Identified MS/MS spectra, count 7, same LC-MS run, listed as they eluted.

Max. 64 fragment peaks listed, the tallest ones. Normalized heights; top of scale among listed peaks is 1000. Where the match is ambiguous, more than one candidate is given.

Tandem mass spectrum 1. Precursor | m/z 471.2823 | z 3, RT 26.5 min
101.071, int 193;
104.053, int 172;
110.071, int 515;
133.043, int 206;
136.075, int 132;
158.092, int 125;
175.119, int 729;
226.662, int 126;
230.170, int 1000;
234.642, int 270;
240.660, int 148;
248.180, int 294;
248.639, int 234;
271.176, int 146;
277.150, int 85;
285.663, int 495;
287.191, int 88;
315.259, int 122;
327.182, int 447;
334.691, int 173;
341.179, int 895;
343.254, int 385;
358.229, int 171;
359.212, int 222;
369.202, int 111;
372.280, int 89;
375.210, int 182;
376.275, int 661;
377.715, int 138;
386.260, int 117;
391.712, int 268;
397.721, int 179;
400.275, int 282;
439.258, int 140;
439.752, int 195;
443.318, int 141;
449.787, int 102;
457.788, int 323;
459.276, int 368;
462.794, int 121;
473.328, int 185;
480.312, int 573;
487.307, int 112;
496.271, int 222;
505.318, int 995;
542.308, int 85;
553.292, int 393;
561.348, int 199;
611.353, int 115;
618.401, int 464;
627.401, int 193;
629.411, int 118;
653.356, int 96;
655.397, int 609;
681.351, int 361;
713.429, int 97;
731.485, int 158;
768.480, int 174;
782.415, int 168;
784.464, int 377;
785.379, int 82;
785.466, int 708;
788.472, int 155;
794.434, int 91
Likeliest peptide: [+229.1629]-EHGQLIEK[+229.1629]
Confidence: 99%
Explained intensity: 39%
Source protein: Importin N-terminal domain-containing protein (XPO1, A0ABI7VS72)
Peak annotations: 101.071 imm Q, 110.071 imm H, 230.170 cleaved tag, 248.639 b2(2+), 277.150 b3(2+), 341.179 b4(2+), 359.212 b1, 376.275 y1, 397.721 b5(2+), 487.307 y2-H2O, 496.271 b2, 505.318 y2, 553.292 b3, 618.401 y3, 653.356 a4, 681.351 b4, 731.485 y4, 794.434 b5

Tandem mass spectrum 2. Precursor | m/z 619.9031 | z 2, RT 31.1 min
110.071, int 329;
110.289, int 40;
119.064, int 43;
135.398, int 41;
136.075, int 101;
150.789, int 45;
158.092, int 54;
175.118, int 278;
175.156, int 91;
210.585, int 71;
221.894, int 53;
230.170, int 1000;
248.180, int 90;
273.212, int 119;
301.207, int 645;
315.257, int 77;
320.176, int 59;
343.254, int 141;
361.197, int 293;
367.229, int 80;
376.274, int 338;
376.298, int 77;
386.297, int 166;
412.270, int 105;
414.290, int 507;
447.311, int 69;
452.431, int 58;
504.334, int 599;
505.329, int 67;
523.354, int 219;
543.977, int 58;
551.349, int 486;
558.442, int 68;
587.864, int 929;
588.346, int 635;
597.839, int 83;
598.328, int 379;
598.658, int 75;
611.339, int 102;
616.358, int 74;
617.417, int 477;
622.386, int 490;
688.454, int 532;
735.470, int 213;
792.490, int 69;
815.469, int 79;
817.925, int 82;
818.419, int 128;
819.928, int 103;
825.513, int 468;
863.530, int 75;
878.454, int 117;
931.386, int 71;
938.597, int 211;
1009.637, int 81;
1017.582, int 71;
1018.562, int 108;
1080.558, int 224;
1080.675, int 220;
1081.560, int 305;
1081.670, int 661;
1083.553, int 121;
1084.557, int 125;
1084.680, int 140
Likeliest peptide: [+229.1629]-ALHALGAK[+229.1629]
Confidence: 99%
Explained intensity: 50%
Peak annotations: 110.071 imm H, 230.170 cleaved tag, 273.212 a1, 301.207 b1, 376.274 y1, 386.297 a2, 414.290 b2, 447.311 y2, 504.334 y3, 523.354 a3, 551.349 b3, 617.417 y4, 622.386 b4, 688.454 y5, 735.470 b5, 792.490 b6, 825.513 y6, 863.530 b7, 938.597 y7

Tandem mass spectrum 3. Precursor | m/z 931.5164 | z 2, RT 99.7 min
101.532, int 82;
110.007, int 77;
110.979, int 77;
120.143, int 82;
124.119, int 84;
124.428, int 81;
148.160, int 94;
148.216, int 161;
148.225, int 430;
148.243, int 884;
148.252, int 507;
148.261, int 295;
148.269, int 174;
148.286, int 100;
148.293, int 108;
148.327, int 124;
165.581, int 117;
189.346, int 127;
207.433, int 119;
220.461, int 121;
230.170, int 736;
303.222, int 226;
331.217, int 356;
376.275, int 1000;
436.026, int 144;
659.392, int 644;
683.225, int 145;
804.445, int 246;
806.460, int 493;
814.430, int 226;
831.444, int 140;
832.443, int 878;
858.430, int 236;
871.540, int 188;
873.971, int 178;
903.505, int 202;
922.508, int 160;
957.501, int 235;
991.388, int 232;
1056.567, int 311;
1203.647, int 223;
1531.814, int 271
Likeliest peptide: [+229.1629]-TPC[+57.0215]AGAAVVFPADK[+229.1629]
Confidence: 90%
Explained intensity: 43%
Source protein: Protein amnionless (AMN, A0ABI7X4K0)
Peak annotations: 230.170 cleaved tag, 303.222 a1, 331.217 b1, 376.275 y1, 659.392 y4, 806.460 y5, 858.430 b7, 922.508 parent-H2O(2+), 957.501 b8, 1056.567 b9, 1203.647 b10, 1531.814 y13

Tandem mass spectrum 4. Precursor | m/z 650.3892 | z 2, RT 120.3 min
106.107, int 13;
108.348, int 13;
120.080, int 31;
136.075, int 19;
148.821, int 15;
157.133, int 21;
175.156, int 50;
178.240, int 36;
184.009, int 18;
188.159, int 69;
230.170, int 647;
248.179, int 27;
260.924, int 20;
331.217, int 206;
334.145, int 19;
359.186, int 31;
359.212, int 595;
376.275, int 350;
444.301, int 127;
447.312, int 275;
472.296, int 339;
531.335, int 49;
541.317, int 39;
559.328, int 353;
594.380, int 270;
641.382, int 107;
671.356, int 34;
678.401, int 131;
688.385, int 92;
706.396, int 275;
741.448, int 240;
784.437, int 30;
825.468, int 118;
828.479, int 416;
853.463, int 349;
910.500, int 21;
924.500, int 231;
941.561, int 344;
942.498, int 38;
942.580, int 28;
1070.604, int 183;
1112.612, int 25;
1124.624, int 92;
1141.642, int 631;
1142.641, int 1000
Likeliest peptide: [+229.1629]-ELSFFAK[+229.1629]
Confidence: 99%
Explained intensity: 70%
Source protein: Isocitrate dehydrogenase [NADP] (IDH1, A0ABI7YFB6)
Peak annotations: 120.080 imm F, 230.170 cleaved tag, 331.217 a1, 359.212 b1, 376.275 y1, 444.301 a2, 447.312 y2, 472.296 b2, 531.335 a3, 541.317 b3-H2O, 559.328 b3, 594.380 y3, 641.382 parent-H2O(2+), 678.401 a4, 688.385 b4-H2O, 706.396 b4, 741.448 y4, 825.468 a5, 828.479 y5, 853.463 b5, 924.500 b6, 941.561 y6

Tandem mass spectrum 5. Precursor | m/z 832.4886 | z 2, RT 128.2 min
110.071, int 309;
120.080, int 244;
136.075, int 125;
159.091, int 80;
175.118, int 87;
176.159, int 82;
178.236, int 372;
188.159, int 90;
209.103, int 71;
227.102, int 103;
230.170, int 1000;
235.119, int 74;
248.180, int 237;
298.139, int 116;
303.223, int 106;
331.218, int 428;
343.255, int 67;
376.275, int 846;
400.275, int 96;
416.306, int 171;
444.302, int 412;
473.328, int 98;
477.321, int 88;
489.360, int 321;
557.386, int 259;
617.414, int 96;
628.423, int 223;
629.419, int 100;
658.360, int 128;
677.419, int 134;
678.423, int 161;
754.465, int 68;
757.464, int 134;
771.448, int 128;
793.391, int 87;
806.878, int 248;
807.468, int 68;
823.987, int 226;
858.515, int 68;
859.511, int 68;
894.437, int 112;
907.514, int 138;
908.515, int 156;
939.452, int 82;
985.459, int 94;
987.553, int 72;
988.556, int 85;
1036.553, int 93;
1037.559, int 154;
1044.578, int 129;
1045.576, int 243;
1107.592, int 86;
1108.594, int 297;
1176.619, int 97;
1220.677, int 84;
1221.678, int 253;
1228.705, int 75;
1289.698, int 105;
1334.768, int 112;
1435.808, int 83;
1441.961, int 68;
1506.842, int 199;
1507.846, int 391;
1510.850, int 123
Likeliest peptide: [+229.1629]-TILAETEGMLK[+229.1629]
Confidence: 99%
Explained intensity: 44%
Peak annotations: 230.170 cleaved tag, 303.223 a1, 331.218 b1, 376.275 y1, 416.306 a2, 444.302 b2, 489.360 y2, 557.386 b3, 628.423 b4, 677.419 y4, 757.464 b5, 858.515 b6, 907.514 y6, 908.515 y6 M+1, 987.553 b7, 988.556 b7 M+1, 1036.553 y7, 1044.578 b8, 1107.592 y8, 1220.677 y9

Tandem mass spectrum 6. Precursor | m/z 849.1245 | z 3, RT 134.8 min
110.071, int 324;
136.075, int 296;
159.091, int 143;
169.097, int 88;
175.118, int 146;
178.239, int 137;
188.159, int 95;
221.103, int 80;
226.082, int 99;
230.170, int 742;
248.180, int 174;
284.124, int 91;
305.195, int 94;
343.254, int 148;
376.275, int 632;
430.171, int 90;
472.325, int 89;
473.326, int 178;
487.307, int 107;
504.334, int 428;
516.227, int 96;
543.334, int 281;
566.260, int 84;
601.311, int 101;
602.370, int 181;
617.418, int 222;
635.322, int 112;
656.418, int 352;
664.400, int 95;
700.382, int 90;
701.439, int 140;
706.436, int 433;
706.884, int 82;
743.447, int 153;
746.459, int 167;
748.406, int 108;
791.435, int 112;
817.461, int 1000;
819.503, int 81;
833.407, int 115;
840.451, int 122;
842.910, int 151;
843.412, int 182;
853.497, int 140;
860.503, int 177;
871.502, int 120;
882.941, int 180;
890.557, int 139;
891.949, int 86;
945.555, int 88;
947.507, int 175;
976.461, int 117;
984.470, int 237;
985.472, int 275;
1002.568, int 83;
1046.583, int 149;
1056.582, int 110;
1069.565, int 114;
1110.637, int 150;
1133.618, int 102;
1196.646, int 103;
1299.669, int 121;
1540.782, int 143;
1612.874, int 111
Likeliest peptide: [+229.1629]-LEALSQGQENLSWNEIQK[+229.1629]
Confidence: 99%
Explained intensity: 38%
Source protein: IQ motif containing GTPase activating protein 2 (IQGAP2, A0ABI7Z515)
Peak annotations: 159.091 imm W, 230.170 cleaved tag, 343.254 b1, 376.275 y1, 430.171 internal-WNE, 487.307 y2-NH3, 504.334 y2, 543.334 b3, 617.418 y3, 656.418 b4, 743.447 b5, 746.459 y4, 853.497 b6-H2O, 860.503 y5, 871.502 b6, 1046.583 y6, 1056.582 b8, 1133.618 y7, 1299.669 b10

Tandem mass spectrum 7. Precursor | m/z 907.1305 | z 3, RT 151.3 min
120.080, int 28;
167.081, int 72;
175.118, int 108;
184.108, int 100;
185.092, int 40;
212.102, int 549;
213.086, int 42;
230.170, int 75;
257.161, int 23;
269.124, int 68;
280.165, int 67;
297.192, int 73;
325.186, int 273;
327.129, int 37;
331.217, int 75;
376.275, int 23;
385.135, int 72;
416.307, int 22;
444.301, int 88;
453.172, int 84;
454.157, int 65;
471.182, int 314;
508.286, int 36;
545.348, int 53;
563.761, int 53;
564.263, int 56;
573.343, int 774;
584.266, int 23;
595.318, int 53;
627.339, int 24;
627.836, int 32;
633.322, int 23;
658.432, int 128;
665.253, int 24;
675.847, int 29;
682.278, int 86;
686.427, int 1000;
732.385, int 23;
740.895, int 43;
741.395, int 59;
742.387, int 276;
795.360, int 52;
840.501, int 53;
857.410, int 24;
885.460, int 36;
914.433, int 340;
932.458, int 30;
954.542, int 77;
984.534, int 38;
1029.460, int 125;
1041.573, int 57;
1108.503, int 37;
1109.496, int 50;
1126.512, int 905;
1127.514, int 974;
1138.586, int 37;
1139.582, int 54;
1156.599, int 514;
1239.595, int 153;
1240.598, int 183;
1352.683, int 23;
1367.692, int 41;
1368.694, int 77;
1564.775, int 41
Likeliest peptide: [+229.1629]-TLEIPGNSDPNIIPDGDFSSFVR
Confidence: 99%
Explained intensity: 89%
Source protein: C4a anaphylatoxin (A0ABI7YU38)
Peak annotations: 120.080 imm F, 175.118 y1, 184.108 internal-PN-CO, 185.092 internal-DP-CO, 212.102 internal-PN, 213.086 internal-DP, 230.170 cleaved tag, 257.161 y2-NH3, 269.124 internal-PGN, 325.186 internal-PNI, 327.129 internal-DPN, 331.217 b1, 385.135 internal-PDGD, 416.307 a2, 444.301 b2, 471.182 internal-PGNSD, 508.286 y4, 545.348 a3, 563.761 y10(2+), 564.263 y10(2+) M+1, 573.343 b3, 595.318 y5, 658.432 a4, 686.427 b4, 742.387 y6, 840.501 b6, 857.410 y7, 914.433 y8, 954.542 b7, 1029.460 y9, 1041.573 b8, 1108.503 y10-H2O, 1109.496 y10-NH3, 1126.512 y10, 1127.514 y10 M+1, 1138.586 b9-H2O, 1139.582 b9-NH3, 1156.599 b9, 1239.595 y11, 1240.598 y11 M+1, 1352.683 y12, 1367.692 b11

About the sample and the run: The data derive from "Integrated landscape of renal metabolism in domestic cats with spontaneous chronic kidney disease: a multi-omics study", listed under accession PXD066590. Sample species: Felis catus. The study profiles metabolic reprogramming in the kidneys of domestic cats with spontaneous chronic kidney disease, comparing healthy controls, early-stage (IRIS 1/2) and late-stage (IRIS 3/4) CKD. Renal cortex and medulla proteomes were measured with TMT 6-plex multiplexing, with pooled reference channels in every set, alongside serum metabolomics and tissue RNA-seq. The sample: material: kidney cortex. The peptides result from digestion with trypsin. Spectra were acquired on Orbitrap Fusion Lumos.